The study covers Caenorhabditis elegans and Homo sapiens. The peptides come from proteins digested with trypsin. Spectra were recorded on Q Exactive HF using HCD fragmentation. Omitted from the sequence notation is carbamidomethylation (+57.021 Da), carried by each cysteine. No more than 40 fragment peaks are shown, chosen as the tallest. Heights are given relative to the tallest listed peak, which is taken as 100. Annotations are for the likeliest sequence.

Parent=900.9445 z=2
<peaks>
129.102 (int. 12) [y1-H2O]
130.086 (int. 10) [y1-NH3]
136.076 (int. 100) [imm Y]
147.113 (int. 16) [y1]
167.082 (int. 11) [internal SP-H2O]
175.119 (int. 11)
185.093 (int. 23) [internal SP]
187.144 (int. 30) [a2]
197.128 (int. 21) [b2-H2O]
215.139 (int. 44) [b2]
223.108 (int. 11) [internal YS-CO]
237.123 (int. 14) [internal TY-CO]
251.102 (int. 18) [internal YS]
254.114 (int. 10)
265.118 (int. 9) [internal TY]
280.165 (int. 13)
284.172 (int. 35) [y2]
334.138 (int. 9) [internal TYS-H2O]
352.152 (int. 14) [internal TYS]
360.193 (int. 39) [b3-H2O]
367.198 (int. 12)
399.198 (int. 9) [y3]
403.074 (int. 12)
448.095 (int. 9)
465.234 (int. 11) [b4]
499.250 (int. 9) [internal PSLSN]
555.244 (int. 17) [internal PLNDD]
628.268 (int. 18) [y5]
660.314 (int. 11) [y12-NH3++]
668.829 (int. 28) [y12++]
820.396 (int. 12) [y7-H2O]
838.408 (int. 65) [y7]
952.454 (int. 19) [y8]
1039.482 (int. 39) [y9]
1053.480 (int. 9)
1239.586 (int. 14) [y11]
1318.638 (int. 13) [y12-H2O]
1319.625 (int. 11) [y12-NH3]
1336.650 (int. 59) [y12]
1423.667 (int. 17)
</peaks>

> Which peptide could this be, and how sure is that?
ITYSPSLSNPLNDDHK
Certainty: 0.99
Also possible: -